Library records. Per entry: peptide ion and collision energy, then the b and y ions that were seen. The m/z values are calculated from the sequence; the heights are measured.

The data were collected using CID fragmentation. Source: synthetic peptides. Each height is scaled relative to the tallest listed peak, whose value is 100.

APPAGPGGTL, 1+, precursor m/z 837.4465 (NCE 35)
1. 669.357	100 (y8)
2. 501.267	19 (y6)
3. 444.245	15 (y5)
4. 706.352	13 (b9)
5. 766.409	9 (y9)
6. 605.304	6 (b8)
7. 548.283	3 (b7)
8. 572.304	3 (y7)
9. 394.208	2 (b5)

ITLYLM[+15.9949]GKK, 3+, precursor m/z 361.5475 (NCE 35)
1. 434.752	100 (y7++)
2. 485.276	56 (y8++)
3. 215.139	18 (b2)
4. 468.765	13 (b8++)
5. 378.210	10 (y6++)
6. 491.286	10 (b4)
7. 479.265	2 (y4)
8. 592.349	2 (y5)
9. 755.412	2 (y6)
10. 147.113	1 (y1)
11. 296.678	1 (y5++)
12. 332.229	1 (y3)

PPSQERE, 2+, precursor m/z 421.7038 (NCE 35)
1. 373.177	100 (y6++)
2. 745.348	49 (y6)
3. 648.295	20 (y5)
4. 348.177	13 (b6++)
5. 410.203	9 (b4)
6. 304.162	8 (y2)
7. 539.246	6 (b5)
8. 561.263	6 (y4)
9. 195.113	3 (b2)
10. 433.204	3 (y3)
11. 282.145	2 (b3)
12. 324.651	2 (y5++)

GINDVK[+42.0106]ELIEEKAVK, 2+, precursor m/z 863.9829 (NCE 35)
1. 1228.715	100 (y10)
2. 1058.609	69 (y9)
3. 778.930	68 (y13++)
4. 703.398	46 (y6)
5. 816.483	43 (y7)
6. 929.567	43 (y8)
7. 664.395	30 (y11++)
8. 1580.853	25 (b14)
9. 721.909	20 (y12++)
10. 574.356	18 (y5)
11. 911.483	18 (b8)
12. 1024.567	16 (b9)
13. 1327.783	15 (y11)
14. 798.399	14 (b7)
15. 445.313	12 (y4)
16. 499.251	12 (b5)
17. 1481.785	12 (b13)
18. 1282.652	11 (b11)
19. 317.218	10 (y3)
20. 741.396	10 (b13++)
21. 1153.610	10 (b10)
22. 669.357	9 (b6)
23. 835.472	9 (y14++)
24. 400.183	8 (b4)
25. 614.861	8 (y10++)
26. 1410.747	8 (b12)
27. 1442.810	8 (y12)
28. 790.930	4 (b14++)
29. 705.877	3 (b12++)
30. 1556.853	3 (y13)
31. 285.156	2 (b3)
32. 399.703	2 (b7++)
33. 529.808	2 (y9++)
34. 246.181	1 (y2)
35. 465.287	1 (y8++)
36. 641.830	1 (b11++)

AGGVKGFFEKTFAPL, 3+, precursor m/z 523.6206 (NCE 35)
1. 670.854	100 (b13++)
2. 229.155	14 (y2)
3. 635.335	4 (b12++)
4. 447.260	2 (y4)
5. 719.380	2 (b14++)
6. 893.452	2 (b9)
7. 300.192	1 (y3)
8. 617.341	1 (b7)
9. 676.403	1 (y6)
10. 720.898	1 (y13++)
11. 749.409	1 (y14++)
12. 764.409	1 (b8)

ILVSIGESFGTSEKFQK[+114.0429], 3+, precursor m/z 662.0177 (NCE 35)
1. 879.439	100 (y15++)
2. 880.452	70 (y6)
3. 729.847	50 (y12++)
4. 829.905	44 (y14++)
5. 935.981	13 (y16++)
6. 227.175	10 (b2)
7. 786.389	10 (y13++)
8. 862.449	6 (b16++)
9. 526.360	5 (b5)
10. 636.815	5 (y10++)
11. 326.244	4 (b3)
12. 519.764	4 (y8++)
13. 593.299	4 (y9++)
14. 701.336	4 (y11++)
15. 793.420	4 (y5)
16. 798.419	4 (b15++)
17. 413.276	3 (b4)
18. 712.424	3 (b7)
19. 799.456	3 (b8)
20. 261.156	2 (y1)
21. 440.730	2 (y6++)
22. 491.254	2 (y7++)
23. 536.283	2 (y3)
24. 583.381	2 (b6)
25. 724.885	2 (b14++)
26. 1038.521	2 (y8)
27. 946.524	1 (b9)
28. 981.500	1 (y7)
29. 1003.546	1 (b10)

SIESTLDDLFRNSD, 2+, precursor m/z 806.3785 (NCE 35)
1. 739.860	100 (b13++)
2. 491.221	62 (y4)
3. 981.427	48 (y8)
4. 638.289	47 (y5)
5. 1277.637	46 (b11)
6. 706.320	27 (y12++)
7. 1094.511	25 (y9)
8. 639.322	21 (b11++)
9. 696.344	19 (b12++)
10. 866.400	19 (y7)
11. 1121.536	19 (b10)
12. 1282.591	17 (y11)
13. 974.468	15 (b9)
14. 751.373	13 (y6)
15. 746.357	12 (b7)
16. 1195.559	10 (y10)
17. 631.330	9 (b6)
18. 861.384	9 (b8)
19. 335.120	8 (y3)
20. 330.166	7 (b3)
21. 1391.680	7 (b12)
22. 1411.634	7 (y12)
23. 417.198	4 (b4)
24. 518.246	3 (b5)
25. 641.799	2 (y11++)
26. 762.862	2 (y13++)